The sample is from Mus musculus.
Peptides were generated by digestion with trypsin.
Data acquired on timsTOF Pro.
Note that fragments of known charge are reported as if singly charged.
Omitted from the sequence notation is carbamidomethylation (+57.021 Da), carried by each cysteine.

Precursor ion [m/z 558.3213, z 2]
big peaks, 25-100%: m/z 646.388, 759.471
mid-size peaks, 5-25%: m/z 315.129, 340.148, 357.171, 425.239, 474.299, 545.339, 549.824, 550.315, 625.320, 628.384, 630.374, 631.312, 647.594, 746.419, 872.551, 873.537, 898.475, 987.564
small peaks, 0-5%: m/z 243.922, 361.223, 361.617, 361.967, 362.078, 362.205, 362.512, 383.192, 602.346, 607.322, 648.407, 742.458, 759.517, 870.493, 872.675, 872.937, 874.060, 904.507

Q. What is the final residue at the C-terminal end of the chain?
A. R = arginine.

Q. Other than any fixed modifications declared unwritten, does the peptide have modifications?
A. No, none to report.

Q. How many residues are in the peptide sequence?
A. Peptide length = 10 residues.

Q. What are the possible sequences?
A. {"QDLITALVSR": 0.99}

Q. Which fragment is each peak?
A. 340.148 b3-NH3, 357.171 b3, 361.223 y3, 474.299 y4, 545.339 y5, 625.320 b6-NH3, 628.384 y6-H2O, 646.388 y6, 742.458 y7-NH3, 759.471 y7, 872.551 y8, 987.564 y9